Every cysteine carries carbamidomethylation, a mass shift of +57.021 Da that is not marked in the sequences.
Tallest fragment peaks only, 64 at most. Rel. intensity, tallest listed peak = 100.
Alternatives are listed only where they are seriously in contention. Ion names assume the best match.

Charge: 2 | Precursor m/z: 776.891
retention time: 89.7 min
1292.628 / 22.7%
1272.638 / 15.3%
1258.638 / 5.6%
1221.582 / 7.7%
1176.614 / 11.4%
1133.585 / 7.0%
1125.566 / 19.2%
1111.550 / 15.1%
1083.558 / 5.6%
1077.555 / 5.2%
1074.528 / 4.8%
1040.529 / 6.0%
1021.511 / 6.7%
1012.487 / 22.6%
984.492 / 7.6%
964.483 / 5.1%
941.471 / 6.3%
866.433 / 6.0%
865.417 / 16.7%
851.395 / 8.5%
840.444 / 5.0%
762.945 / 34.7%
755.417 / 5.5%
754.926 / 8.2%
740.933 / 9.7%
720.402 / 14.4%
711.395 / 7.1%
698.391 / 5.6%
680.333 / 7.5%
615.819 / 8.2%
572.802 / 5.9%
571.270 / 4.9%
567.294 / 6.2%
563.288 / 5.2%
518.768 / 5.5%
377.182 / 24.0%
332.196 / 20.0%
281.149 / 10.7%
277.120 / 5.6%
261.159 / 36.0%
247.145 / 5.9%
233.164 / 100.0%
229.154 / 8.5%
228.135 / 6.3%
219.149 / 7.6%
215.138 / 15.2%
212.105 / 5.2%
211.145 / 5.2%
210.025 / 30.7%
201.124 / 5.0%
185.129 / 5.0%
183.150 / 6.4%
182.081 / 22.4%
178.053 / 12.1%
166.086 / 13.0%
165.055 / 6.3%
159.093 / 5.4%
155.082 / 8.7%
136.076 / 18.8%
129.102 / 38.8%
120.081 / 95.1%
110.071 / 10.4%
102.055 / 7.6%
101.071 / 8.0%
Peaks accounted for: a2 (233.164); imm(F) (120.081); b2 (261.159); y12 (1292.628); y1 (182.081); b3 (332.196); b11 (1125.566); imm(Y) (136.076); b12 (1272.638); y2 (281.149); imm(H) (110.071); y7 (851.395); imm(Q) (101.071); y11 (1221.582); int(FV-CO) (219.149); imm(E) (102.055); y9 (1021.511); int(FV) (247.145); b11++ (563.288); y8 (964.483); int(IA) (185.129)
Candidate peptides: {"FIAAEGIHTGQFVY": 0.99}
Elemental formula: C74H105N17O20 | Calculated monoisotopic mass: 1551.7722 Da | Bonds covered: 8 of 13 | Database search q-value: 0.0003 | Protein match: Large ribosomal subunit protein uL2 (RPL8, P62917) | Protein's organism: Homo sapiens | Stretches of unproven order: F1-I2, A4-E5, H8-Q11

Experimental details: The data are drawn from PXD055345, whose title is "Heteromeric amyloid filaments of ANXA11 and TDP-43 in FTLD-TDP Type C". The analysed material came from Homo sapiens. Recorded for this sample: material: prefrontal cortex, sarkosyl-insoluble filament extract; clinical group: FTLD-TDP type C; extract: sarkosyl-insoluble, chymotrypsin digest; fraction: 1. The peptides result from digestion with chymotrypsin. Instrument = Q Exactive Plus; fragmentation = HCD.